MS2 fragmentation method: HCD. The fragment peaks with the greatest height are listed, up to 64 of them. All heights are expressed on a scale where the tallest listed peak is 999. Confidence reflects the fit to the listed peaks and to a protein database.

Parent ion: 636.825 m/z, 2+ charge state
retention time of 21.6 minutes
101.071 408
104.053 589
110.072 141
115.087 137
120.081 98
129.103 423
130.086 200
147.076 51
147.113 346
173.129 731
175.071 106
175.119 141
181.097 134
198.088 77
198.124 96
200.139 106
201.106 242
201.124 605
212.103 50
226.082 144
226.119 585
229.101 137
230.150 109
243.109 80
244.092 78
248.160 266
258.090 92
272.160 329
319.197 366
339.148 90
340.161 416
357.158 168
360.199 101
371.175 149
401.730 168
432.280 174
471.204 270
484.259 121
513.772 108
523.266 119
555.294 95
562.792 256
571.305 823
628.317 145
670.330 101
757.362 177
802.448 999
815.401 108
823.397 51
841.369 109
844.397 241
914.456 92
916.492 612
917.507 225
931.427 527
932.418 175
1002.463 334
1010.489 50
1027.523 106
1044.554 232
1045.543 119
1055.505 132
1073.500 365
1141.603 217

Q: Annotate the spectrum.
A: y1 +K (147.113), y2 +T (248.160), y3 +A (319.197), y4 +I (432.280), y7 +PC[Carbamidomethyl]I (802.448), y7²⁺ (401.730), y8 +N (916.492), y9 +Q (1044.554), y10 +P (1141.603), y10²⁺ (571.305), b2 +MP (229.101), b3 +Q (357.158), b4 +N (471.204), b7 +PC[Carbamidomethyl]I (841.369), y1-H2O (129.103), y1-NH3 (130.086), y2-H2O (230.150), y9-NH3 (1027.523), y9-H2O²⁺ (513.772), y10-NH3²⁺ (562.792), b3-H2O (339.148), a2 (201.106), parent-NH3²⁺ (628.317), internal PQ-CO (198.124), internal NP (212.103), internal PQ (226.119), internal QN (243.109), internal PC[Carbamidomethyl] (258.090), internal PQN (340.161), internal PC[Carbamidomethyl]I (371.175), internal PC[Carbamidomethyl]II (484.259), internal PC[Carbamidomethyl]IIA (555.294), immonium Q (101.071), immonium M (104.053)

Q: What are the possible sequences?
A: MPQNPC[Carbamidomethyl]IIATK (confidence 99%)